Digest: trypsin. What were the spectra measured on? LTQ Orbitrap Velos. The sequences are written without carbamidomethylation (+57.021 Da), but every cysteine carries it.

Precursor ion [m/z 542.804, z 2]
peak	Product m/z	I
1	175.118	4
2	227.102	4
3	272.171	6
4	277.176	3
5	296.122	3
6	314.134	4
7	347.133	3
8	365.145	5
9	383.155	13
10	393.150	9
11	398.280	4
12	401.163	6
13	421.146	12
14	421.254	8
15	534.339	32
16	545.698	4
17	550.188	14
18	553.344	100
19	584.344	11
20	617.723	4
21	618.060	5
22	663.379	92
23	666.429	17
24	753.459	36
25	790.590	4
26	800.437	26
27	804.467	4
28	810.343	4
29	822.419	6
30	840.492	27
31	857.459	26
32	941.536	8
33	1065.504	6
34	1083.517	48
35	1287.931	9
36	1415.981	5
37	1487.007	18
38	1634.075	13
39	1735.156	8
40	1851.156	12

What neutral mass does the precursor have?
The calculation (m/z − 1.00728) × 2 returns 1083.593 Da.

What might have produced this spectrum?
[+42.0106]-TTSSLPAIPR, confident

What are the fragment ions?
y5 553.344; y7 753.459; y8 840.492; y6 666.429; y9 941.536; y2 272.171; b4-H2O 401.163; b3-H2O 314.134; b2-H2O 227.102; y1 175.118; y5++ 277.176

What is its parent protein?
NADP-dependent oxidoreductase domain-containing protein (LOC112279284, A9TBB5), residues 2 to 11.

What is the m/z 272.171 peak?
What appears at m/z 272.171 is y2, namely the last 2 residues (PR), charge 1+.

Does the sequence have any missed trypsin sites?
No, none.